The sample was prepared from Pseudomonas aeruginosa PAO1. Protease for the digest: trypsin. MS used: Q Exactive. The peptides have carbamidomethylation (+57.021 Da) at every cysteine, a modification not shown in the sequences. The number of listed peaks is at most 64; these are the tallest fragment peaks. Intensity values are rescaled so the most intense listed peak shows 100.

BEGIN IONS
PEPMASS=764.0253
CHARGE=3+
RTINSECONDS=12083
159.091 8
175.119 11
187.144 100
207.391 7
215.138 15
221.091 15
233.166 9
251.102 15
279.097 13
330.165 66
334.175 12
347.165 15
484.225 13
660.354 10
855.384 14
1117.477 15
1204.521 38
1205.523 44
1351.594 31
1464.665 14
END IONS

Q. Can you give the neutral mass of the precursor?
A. By the relation M = (m/z − 1.00728) × 3, M is 2289.054 Da.

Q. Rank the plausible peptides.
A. {"TLDYIGYLFSDFEELHGDR": "near certain"}

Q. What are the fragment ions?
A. y1 = 175.119, a2 = 187.144, b2 = 215.138, GY internal = 221.091, DY-CO internal = 251.102, DY internal = 279.097, b3 = 330.165, YIG internal = 334.175, y3 = 347.165, y4 = 484.225, y7 = 855.384, y9 = 1117.477, y10 = 1204.521, y10 iso1 = 1205.523, y11 = 1351.594, y12 = 1464.665

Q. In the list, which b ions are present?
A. b2 and b3.